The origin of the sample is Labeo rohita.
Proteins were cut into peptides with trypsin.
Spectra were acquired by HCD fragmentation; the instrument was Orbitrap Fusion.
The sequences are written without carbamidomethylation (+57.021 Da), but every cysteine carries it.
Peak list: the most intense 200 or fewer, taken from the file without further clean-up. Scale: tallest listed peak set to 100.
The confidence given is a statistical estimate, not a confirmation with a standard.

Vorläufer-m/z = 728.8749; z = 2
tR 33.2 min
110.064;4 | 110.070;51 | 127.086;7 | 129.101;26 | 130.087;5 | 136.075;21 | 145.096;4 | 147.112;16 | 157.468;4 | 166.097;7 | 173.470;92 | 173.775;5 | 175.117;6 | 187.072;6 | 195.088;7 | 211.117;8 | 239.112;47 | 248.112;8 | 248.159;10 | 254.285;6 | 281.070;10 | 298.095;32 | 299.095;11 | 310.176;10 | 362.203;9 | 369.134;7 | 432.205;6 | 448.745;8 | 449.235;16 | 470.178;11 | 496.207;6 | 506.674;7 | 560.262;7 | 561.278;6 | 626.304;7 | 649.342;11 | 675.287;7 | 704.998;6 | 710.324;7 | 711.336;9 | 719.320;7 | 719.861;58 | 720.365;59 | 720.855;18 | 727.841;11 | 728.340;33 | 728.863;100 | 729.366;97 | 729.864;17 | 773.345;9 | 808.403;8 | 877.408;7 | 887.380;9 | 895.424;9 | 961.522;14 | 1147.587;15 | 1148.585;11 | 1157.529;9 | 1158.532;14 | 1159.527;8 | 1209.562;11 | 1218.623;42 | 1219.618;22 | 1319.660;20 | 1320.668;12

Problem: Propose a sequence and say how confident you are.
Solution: HTAGELQASLSNTK
Estimated confidence: 0.99

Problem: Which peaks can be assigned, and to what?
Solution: y1 (147.112), y2 (248.159), y3 (362.203), y4 (449.235), y6 (649.342), y9 (961.522), y11 (1147.587), y12 (1218.623), y13 (1319.660), b2 (239.112), b5 (496.207), b8 (808.403), b9 (895.424), b12 (1209.562), y1-H2O (129.101), y1-NH3 (130.087), y4-NH3 (432.205), b9-H2O (877.408), a2 (211.117), p-H2O++ (719.861), p-NH3++ (720.365), p++ (728.863), internal GE (187.072), Imm-H (110.070), p++ isotope (729.366), p++ 2nd isotope (729.864), y11 isotope (1148.585), y12 isotope (1219.618), y13 isotope (1320.668)

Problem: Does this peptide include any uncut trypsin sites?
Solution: No missed cleavages.

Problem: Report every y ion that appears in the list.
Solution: y1, y2, y3, y4, y6, y9, y11, y12 and y13.

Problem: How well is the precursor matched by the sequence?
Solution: Theoretical m/z 728.8732; mass error +2.4 ppm.